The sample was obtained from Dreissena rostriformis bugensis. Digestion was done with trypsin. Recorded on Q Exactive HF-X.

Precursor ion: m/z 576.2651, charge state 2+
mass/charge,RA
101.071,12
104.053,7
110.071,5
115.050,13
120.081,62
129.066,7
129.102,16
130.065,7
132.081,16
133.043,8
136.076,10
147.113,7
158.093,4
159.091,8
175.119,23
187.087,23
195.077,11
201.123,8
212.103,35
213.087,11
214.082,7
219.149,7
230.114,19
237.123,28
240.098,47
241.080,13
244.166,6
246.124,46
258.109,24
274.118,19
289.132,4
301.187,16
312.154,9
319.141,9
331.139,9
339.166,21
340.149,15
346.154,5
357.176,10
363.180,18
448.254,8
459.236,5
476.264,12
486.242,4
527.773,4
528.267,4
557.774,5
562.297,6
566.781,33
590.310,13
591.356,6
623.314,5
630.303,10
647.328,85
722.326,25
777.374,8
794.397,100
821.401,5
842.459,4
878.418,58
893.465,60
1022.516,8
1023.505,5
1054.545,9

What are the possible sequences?
SWGVC(cam)NFGPK
Posterior probability: 90%

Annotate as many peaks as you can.
147.11	y1
244.17	y2
301.19	y3
448.25	y4
562.30	y5
722.33	y6
821.40	y7
878.42	y8
274.12	b2
331.14	b3
129.10	y1-H2O
246.12	a2
319.14	internal NFG
120.08	imm F
133.04	imm C(cam)
159.09	imm W